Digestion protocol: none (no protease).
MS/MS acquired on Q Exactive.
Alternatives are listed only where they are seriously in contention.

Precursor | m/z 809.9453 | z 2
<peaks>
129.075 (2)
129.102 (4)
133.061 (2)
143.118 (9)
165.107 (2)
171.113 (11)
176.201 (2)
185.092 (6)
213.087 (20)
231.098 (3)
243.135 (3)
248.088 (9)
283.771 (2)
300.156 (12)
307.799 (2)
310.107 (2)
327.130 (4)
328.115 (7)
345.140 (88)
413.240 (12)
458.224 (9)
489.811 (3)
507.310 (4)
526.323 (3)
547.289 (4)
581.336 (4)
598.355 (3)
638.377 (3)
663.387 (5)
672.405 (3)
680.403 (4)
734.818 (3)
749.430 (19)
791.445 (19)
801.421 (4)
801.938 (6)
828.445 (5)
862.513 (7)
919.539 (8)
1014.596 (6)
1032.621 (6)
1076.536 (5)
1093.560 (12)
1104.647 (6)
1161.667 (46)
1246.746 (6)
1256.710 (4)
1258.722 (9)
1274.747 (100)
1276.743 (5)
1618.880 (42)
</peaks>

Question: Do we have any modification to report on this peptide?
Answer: Nope.

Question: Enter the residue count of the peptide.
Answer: A total of 14 residues.

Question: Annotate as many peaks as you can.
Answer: b11 = 1274.747, y3 = 345.140, b10 = 1161.667, p = 1618.880, int(PD) = 213.087, b7 = 791.445, y9 = 1093.560, b4 = 413.240, b3 = 300.156, b2 = 171.113, y4 = 458.224, y2 = 248.088, a2 = 143.118, b8 = 919.539, y3-NH3 = 328.115, a11 = 1246.746, b9 = 1032.621, int(PD-CO) = 185.092, b6 = 663.387, y7 = 828.445, y9-NH3 = 1076.536, y3-H2O = 327.130, b10 2+ = 581.336, y9 2+ = 547.289, b5 = 526.323, int(IE) = 243.135, y1 = 133.061

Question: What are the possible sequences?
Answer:
1. GIELLHQKLELPDN (99%)

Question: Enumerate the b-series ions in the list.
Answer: b2, b3, b4, b5, b6, b7, b8, b9, b10 and b11.

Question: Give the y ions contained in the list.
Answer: y1, y2, y3, y4, y7 and y9.

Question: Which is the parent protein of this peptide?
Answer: Claudin domain-containing protein 1 (CLDND1, Q9NY35), residues 194 to 207.